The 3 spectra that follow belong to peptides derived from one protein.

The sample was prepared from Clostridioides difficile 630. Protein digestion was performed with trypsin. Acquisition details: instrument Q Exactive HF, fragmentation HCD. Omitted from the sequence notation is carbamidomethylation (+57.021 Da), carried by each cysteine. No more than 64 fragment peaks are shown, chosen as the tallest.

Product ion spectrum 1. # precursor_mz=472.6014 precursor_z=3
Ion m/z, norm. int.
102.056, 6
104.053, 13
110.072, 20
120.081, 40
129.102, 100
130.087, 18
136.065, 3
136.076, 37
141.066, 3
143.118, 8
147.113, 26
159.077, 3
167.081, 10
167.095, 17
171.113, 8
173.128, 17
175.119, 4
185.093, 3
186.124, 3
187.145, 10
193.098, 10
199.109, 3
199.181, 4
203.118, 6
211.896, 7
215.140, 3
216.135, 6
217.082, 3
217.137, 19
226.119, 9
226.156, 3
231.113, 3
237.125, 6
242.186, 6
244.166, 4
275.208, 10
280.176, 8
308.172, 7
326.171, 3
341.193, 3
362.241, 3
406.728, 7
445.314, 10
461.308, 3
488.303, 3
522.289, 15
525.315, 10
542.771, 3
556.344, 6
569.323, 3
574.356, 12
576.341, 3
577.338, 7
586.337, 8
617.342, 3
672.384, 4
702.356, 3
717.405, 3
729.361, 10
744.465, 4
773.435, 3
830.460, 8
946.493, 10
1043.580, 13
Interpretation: MLKPSDGLEGIKK (99%)
Peak annotations: 129.102 (y1-H2O); 147.113 (y1); 217.137 (a2); 130.087 (y1-NH3); 522.289 (y10++); 104.053 (Imm-M); 1043.580 (y10); 574.356 (y5); 275.208 (y2); 445.314 (y4); 729.361 (b7); 586.337 (y11++); 577.338 (y11-H2O++); 556.344 (y5-H2O); 102.056 (Imm-E); 744.465 (y7)

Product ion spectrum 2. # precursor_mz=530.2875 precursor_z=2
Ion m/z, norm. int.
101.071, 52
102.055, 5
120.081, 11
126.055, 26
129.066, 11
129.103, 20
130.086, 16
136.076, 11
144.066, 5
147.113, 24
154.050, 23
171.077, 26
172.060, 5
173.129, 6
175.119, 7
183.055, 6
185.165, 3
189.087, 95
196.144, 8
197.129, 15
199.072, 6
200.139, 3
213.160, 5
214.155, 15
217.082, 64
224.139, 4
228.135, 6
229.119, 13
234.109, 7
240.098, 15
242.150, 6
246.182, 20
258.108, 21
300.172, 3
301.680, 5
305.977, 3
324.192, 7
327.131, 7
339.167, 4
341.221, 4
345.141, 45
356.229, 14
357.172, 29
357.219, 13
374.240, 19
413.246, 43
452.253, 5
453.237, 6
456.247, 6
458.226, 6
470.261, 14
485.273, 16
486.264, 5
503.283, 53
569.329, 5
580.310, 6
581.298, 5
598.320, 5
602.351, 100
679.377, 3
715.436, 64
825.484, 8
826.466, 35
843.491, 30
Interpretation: SEQIVEQVK (99%)
Peak annotations: 602.351 (y5); 189.087 (a2); 217.082 (b2); 715.436 (y6); 503.283 (y4); 101.071 (Imm-Q); 345.141 (b3); 413.246 (y7-H2O++); 826.466 (y7-NH3); 843.491 (y7); 147.113 (y1); 258.108 (internal-EQ); 246.182 (y2); 129.103 (y1-H2O); 374.240 (y3); 485.273 (y4-H2O); 130.086 (y1-NH3); 214.155 (internal-QI-CO); 240.098 (internal-EQ-H2O); 356.229 (y3-H2O); 470.261 (internal-EQIV); 229.119 (internal-VE); 825.484 (y7-H2O); 327.131 (b3-H2O); 242.150 (internal-QI); 199.072 (b2-H2O); 458.226 (b4); 456.247 (internal-VEQV); 228.135 (internal-QV); 102.055 (Imm-E); 301.680 (y5++); 213.160 (internal-IV); 341.221 (internal-QIV); 200.139 (internal-QV-CO); 185.165 (internal-IV-CO)

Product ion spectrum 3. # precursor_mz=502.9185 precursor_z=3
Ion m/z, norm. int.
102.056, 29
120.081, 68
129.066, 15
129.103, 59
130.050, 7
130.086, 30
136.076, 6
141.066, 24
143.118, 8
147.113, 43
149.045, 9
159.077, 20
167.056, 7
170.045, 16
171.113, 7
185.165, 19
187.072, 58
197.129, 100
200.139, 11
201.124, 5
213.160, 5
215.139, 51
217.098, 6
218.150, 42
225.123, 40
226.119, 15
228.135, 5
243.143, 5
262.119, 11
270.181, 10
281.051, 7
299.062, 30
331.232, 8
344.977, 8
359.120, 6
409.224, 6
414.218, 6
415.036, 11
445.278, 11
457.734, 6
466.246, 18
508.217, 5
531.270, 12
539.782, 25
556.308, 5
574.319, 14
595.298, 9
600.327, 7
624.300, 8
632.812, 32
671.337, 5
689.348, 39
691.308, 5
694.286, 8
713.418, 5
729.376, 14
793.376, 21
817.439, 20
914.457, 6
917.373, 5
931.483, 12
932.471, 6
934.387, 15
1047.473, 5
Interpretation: ELGEFNKDENIAK (99%)
Peak annotations: 120.081 (Imm-F); 129.103 (y1-H2O); 187.072 (internal-GE); 215.139 (a2); 147.113 (y1); 218.150 (y2); 225.123 (b2-H2O); 689.348 (y6); 632.812 (y11++); 130.086 (y1-NH3); 102.056 (a1); 539.782 (y9++); 817.439 (y7); 159.077 (internal-GE-CO); 466.246 (y8++); 574.319 (y5); 931.483 (y8); 531.270 (y9-NH3++); 445.278 (y4); 200.139 (y2-H2O); 262.119 (internal-FN); 595.298 (y10-H2O++); 624.300 (y11-NH3++); 331.232 (y3); 143.118 (internal-LG-CO); 171.113 (internal-LG); 409.224 (y7++); 457.734 (y8-NH3++); 914.457 (y8-NH3); 359.120 (internal-DEN); 201.124 (y2-NH3); 228.135 (internal-NI); 671.337 (y6-H2O); 556.308 (y5-H2O)

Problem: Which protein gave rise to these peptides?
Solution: Fumarate hydratase class I, subunit A (fumA, Q18AK2).

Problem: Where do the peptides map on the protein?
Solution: SEQIVEQVK (6-14), MLKPSDGLEGIKK (156-168), ELGEFNKDENIAK (209-221).

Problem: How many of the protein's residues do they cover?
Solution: They account for 35 of the protein's 279 residues (13%).